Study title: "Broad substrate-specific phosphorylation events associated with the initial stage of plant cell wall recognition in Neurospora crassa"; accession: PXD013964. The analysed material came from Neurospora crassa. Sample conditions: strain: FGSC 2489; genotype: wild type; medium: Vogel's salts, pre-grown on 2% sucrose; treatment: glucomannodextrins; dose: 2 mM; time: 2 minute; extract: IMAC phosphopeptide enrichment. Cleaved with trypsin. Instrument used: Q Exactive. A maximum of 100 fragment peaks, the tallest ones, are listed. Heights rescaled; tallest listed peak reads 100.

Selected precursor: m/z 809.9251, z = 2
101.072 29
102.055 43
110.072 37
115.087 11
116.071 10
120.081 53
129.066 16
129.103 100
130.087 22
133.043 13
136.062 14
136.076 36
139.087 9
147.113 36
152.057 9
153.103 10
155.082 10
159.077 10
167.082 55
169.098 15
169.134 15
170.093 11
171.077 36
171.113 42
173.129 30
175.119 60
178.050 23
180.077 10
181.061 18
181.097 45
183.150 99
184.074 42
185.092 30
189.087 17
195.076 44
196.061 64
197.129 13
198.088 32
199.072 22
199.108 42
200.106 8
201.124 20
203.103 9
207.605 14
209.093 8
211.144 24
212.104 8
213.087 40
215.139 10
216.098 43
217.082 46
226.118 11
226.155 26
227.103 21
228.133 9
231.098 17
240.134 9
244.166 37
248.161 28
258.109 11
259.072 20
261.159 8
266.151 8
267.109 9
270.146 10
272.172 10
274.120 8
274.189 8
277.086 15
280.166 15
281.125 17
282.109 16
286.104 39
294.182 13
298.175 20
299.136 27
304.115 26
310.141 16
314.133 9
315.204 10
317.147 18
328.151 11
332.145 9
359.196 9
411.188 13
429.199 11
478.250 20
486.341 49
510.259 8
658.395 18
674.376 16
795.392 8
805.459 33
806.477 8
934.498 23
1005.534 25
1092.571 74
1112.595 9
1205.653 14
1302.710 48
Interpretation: QSTPISAEFGDLVVR
Chance of being right: 99%
Competing matches: none
Elemental formula: C71H115N19O24
Theoretical neutral mass: 1617.8362 Da
Precursor error: -0.4 ppm
Explained intensity: 28%
Bonds covered: 11 of 14
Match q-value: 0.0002
Source protein: Aspartate-semialdehyde dehydrogenase (hom-1, Q7SF95)
Location: 56-70
Taxon: Neurospora crassa
Observed mass: 1617.836 Da
Residues whose order the peaks leave open: Q1-S2, G10-D11, L12-V13
Explained peaks:
m/z 101.072: a1
m/z 102.055: immonium E
m/z 120.081: immonium F
m/z 175.119: y1
m/z 198.088: b2-H2O
m/z 199.072: b2-NH3
m/z 216.098: b2
m/z 274.189: y2
m/z 280.166: internal PIS-H2O
m/z 298.175: internal PIS
m/z 299.136: b3-H2O
m/z 317.147: b3
m/z 486.341: y4
m/z 510.259: b5-NH3
m/z 658.395: y6
m/z 805.459: y7
m/z 934.498: y8
m/z 1005.534: y9
m/z 1092.571: y10
m/z 1205.653: y11
m/z 1302.710: y12